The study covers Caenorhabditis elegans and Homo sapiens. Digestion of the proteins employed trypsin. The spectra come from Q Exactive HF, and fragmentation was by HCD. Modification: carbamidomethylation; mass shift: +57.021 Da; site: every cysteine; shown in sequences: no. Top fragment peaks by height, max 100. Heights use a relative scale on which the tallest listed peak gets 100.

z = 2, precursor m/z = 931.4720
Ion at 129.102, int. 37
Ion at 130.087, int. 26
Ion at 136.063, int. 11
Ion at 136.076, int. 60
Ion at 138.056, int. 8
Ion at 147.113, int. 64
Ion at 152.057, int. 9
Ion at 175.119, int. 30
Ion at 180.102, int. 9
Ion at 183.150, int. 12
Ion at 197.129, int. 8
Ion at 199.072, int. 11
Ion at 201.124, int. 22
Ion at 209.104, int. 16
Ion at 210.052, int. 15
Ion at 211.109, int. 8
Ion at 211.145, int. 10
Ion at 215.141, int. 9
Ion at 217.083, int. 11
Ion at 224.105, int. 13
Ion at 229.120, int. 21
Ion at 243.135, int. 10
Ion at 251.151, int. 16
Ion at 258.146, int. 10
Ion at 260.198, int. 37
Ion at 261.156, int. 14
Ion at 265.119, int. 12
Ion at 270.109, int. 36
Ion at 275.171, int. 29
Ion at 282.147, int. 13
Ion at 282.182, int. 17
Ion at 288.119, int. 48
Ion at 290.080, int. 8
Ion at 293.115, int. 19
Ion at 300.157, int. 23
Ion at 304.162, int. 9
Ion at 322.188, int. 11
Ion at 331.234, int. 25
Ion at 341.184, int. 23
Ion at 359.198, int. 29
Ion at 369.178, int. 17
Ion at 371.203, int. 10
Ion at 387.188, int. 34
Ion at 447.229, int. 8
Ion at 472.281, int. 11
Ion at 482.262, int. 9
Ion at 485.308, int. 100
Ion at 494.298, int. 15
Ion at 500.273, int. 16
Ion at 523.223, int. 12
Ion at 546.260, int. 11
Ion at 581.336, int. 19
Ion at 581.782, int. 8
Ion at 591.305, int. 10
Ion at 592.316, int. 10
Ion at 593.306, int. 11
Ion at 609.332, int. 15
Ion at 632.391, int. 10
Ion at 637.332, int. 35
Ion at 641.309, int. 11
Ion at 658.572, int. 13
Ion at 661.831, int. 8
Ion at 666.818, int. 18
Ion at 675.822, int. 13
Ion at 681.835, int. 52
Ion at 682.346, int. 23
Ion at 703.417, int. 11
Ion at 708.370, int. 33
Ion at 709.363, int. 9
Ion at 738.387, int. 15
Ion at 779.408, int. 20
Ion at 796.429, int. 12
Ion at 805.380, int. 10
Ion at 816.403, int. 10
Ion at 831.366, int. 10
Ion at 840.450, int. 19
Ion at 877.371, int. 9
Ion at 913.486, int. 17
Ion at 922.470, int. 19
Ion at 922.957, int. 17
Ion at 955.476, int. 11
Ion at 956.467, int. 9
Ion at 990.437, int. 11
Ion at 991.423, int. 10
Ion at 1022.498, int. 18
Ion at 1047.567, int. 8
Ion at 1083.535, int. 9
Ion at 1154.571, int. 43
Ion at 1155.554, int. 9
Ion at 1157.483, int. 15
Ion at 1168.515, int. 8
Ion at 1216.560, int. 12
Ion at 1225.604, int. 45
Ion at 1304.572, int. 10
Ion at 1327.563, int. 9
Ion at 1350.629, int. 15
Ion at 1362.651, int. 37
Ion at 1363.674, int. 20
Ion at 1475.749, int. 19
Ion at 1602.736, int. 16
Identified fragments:
y1: 147.113
y2: 260.198
y3: 331.234
y4: 494.298
y5: 581.336
y8: 840.450
y9: 955.476
y10: 1083.535
y11: 1154.571
y12: 1225.604
y13 2+: 681.835
y14: 1475.749
y14 2+: 738.387
b2: 217.083
b3: 288.119
b4: 387.188
b5: 500.273
b6: 637.332
b7: 708.370
b8: 779.408
b10: 1022.498
b13 2+: 641.309
b16: 1602.736
y1-H2O: 129.102
y1-NH3: 130.087
b2-H2O: 199.072
b3-H2O: 270.109
b4-H2O: 369.178
b5-H2O: 482.262
b11-H2O 2+: 546.260
b12-H2O 2+: 581.782
b14-H2O: 1350.629
b14-H2O 2+: 675.822
a5: 472.281
precursor-H2O 2+: 922.470
precursor-NH3 2+: 922.957
internal HA: 209.104
internal LH: 251.151
internal SAV: 258.146
internal LHA: 322.188
immonium Y: 136.076
Top candidate: ESAVLHAAQDSATSYAIK, 99%
Modifications: none
Molecular formula: C80H128N22O29
Matched intensity: 52%
Bonds covered: 14 of 17
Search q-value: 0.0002
Protein match: Serine/threonine-protein kinase RIO3 (riok-3, P34649)
Order not shown by the fragments: E1-S2, S11-T13